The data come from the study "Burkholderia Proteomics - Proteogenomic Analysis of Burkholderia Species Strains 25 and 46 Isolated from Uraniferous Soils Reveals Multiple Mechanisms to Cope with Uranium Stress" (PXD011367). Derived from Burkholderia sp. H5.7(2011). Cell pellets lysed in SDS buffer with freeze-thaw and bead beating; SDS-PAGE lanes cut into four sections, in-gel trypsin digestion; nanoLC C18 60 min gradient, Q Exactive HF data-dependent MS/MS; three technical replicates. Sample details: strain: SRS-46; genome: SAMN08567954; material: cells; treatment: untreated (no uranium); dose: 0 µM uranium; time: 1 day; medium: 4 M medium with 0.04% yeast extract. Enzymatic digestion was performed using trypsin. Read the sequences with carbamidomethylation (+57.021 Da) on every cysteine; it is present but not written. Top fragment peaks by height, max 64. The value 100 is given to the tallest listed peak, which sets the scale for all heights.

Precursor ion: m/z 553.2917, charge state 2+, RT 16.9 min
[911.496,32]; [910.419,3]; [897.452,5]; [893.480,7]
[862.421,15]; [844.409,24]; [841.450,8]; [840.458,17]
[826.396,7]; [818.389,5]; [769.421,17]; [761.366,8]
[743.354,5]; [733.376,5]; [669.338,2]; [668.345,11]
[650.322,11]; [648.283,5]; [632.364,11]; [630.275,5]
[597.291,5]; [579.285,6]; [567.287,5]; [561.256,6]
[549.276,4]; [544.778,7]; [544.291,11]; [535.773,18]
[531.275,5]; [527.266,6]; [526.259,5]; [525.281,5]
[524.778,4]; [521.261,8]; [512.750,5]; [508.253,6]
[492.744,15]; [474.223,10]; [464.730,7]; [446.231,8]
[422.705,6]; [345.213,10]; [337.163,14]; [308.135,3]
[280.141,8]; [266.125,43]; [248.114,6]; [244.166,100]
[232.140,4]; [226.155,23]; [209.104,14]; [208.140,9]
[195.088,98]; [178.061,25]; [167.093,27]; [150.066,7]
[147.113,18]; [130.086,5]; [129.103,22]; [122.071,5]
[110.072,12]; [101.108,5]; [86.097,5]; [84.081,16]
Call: GHAAHSSLTPK - 0.99
Matched intensity: 75%; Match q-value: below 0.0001; Order not shown by the fragments: none
Labelled peaks:
244.166  y2
195.088  b2
266.125  b3
911.496  y9
167.093  a2
844.409  b9-18
226.155  y2-18
129.103  y1-18
147.113  y1
769.421  y7
840.458  y8
84.081  imm(K-17)
862.421  b9
337.163  b4
209.104  HA internal
110.072  imm(H)
544.291  parent-18^2
632.364  y6
345.213  y3
474.223  b5
761.366  b8
280.141  HAA internal
544.778  parent-17^2
893.480  y9-18
561.256  b6
422.705  b9-18^2
248.114  b3-18
525.281  y10^2 13C
743.354  b8-18
86.097  imm(L/I)
130.086  y1-17
648.283  b7
630.275  b7-18
101.108  imm(K)
733.376  a8
524.778  y10^2